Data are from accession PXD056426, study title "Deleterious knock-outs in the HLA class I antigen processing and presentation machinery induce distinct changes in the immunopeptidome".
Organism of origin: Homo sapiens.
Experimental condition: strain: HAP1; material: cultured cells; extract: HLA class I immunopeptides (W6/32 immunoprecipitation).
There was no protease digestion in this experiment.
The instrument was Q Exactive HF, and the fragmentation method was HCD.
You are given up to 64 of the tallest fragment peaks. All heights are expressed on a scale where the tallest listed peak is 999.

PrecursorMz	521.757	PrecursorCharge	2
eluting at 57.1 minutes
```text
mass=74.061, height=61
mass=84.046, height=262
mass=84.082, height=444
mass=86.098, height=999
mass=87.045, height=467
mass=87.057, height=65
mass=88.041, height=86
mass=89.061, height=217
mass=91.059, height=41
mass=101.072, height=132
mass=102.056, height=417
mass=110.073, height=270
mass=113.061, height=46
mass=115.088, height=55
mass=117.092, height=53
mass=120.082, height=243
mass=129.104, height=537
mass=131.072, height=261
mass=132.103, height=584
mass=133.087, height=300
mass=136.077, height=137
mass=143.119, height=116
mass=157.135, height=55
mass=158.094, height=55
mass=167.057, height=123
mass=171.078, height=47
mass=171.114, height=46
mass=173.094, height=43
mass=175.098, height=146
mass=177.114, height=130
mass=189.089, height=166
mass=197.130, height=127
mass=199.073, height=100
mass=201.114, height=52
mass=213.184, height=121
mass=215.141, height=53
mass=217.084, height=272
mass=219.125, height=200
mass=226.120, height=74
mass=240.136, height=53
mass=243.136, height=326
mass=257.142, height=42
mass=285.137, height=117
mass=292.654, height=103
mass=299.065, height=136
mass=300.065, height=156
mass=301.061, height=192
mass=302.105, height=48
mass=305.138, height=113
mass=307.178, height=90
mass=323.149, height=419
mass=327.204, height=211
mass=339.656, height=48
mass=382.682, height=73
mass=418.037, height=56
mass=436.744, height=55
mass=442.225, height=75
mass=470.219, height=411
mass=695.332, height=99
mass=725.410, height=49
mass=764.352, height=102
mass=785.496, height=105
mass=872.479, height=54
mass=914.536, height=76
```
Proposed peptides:
#1 NAHFPQSEL (0.99)
Theoretical neutral mass: 1041.4880 Da
Backbone bonds with an ion: 4 of 8
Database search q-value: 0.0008
From protein: DNA-directed RNA polymerase I subunit RPA1 (POLR1A, O95602)
Protein positions: 595-603
Taxon: Homo sapiens
Peaks accounted for:
y1 132.103
b3 323.149
b4 470.219
b6 695.332
y2-H2O 243.136
b3-H2O 305.138
b6-NH3++ 339.656
b7-H2O 764.352
b7-H2O++ 382.682
a1 87.057
a2 158.094
a4 442.225
imm E-H2O 84.046
imm L/I 86.098
imm Q 101.072
imm E 102.056
imm H 110.073
imm F 120.082